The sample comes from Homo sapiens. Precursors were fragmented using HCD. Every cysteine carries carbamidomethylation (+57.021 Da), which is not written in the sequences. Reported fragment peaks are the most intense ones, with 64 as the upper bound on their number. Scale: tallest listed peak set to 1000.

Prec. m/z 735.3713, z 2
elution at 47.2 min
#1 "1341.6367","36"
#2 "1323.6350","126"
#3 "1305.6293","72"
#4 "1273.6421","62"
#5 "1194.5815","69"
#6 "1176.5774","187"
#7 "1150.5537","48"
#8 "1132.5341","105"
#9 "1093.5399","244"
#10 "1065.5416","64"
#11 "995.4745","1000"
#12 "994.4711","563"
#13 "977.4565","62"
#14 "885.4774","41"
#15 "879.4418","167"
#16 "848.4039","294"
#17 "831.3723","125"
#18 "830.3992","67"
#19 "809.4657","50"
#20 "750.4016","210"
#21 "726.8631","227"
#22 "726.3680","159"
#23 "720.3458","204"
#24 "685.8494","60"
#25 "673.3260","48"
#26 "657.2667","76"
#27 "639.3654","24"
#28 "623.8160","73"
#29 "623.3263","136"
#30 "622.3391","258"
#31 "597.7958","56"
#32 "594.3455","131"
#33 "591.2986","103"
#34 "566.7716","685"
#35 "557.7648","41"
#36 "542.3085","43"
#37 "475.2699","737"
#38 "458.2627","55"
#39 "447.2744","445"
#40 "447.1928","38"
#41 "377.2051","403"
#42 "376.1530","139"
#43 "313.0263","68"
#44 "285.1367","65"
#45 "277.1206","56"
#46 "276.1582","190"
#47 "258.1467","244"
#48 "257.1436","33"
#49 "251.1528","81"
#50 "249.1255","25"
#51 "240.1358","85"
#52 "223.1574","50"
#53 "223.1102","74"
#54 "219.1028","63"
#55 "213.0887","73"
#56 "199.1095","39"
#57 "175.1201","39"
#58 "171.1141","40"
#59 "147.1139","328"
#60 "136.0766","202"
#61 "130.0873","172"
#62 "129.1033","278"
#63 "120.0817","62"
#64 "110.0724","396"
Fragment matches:
147.11,y1 +K
276.16,y2 +E
377.21,y3 +T
591.30,y5 +DV
720.35,y6 +E
848.40,y7 +Q
995.47,y8 +F
1132.53,y9 +H
566.77,y9++
475.27,b4
622.34,b5 +F
750.40,b6 +Q
879.44,b7 +E
994.47,b8 +D
1093.54,b9 +V
1194.58,b10 +T
597.80,b10++
1323.64,b11 +E
129.10,y1-H2O
130.09,y1-NH3
258.15,y2-H2O
458.26,y4-H2O
830.40,y7-H2O
831.37,y7-NH3
977.46,y8-H2O
557.76,y9-H2O++
1176.58,b10-H2O
1305.63,b11-H2O
447.27,a4
594.35,a5
1065.54,a9
726.37,parent-H2O++
726.86,parent-NH3++
223.16,internal LH-CO
251.15,internal LH
257.14,internal HF-CO
285.14,internal HF
110.07,imm H
120.08,imm F
Candidates:
1. [Gln->pyro-Glu]-QLLHFQEDVTEK	firm, 99%
PTMs: cyclisation to pyroglutamate on the N-terminus
Share of listed intensity explained: 84%
Backbone bonds with an ion: 9 of 11
Protein: Myosin light chain kinase 3 (MYLK3, Q32MK0)
Position in protein: 38-49
Protein's organism: Homo sapiens
Neutral mass: 1468.728 Da
Stretches of unproven order: Q1-L3